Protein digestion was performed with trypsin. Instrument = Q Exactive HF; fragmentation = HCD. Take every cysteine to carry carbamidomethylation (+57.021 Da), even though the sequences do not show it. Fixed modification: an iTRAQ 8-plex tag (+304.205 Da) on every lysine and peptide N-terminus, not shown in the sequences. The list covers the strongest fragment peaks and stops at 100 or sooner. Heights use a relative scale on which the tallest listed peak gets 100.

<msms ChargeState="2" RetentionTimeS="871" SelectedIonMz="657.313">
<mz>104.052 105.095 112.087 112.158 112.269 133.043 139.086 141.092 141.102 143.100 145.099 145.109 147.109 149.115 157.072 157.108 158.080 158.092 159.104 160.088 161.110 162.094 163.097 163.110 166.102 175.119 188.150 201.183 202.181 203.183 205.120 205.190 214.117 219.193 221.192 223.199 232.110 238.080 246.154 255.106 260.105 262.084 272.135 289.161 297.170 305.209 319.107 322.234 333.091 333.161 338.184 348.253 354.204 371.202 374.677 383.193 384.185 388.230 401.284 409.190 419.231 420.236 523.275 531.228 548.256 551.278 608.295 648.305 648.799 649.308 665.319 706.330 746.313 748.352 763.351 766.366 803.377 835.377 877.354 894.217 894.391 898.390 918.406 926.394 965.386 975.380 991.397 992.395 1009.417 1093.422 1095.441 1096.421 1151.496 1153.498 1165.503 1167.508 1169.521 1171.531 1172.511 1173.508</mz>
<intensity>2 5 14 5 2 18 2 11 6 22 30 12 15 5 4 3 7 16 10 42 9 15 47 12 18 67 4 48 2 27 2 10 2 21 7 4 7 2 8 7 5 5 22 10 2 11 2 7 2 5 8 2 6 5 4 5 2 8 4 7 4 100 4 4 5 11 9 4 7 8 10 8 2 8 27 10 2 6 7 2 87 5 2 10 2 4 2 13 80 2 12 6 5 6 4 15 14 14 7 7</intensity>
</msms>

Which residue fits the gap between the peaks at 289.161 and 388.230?
The peaks are 99.069 apart, matching valine (V) with residue mass 99.068.

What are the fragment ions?
175.119 [y1+ +R] | 289.161 [y2+ +N] | 388.230 [y3+ +V] | 548.256 [y4+ +C] | 649.308 [y5+ +T] | 706.330 [y6+ +G] | 763.351 [y7+ +G] | 894.391 [y8+ +M] | 420.236 [b1+ +D] | 551.278 [b2+ +M] | 608.295 [b3+ +G] | 665.319 [b4+ +G] | 766.366 [b5+ +T] | 926.394 [b6+ +C] | 157.108 [y1-H2O+] | 158.092 [y1-NH3+] | 272.135 [y2-NH3+] | 371.202 [y3-NH3+] | 531.228 [y4-NH3+] | 746.313 [y7-NH3+] | 877.354 [y8-NH3+] | 748.352 [b5-H2O+] | 523.275 [a2+] | 648.305 [parent-H2O++] | 648.799 [parent-NH3++] | 319.107 [internal GTC] | 104.052 [imm M] | 112.087 [imm R-NH3] | 133.043 [imm C(cam)]

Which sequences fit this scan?
1) DMGGTCVNR (99%)

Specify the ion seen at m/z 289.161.
m/z 289.161 is assigned as y2+, that is, the last 2 residues (NR), charge 1+.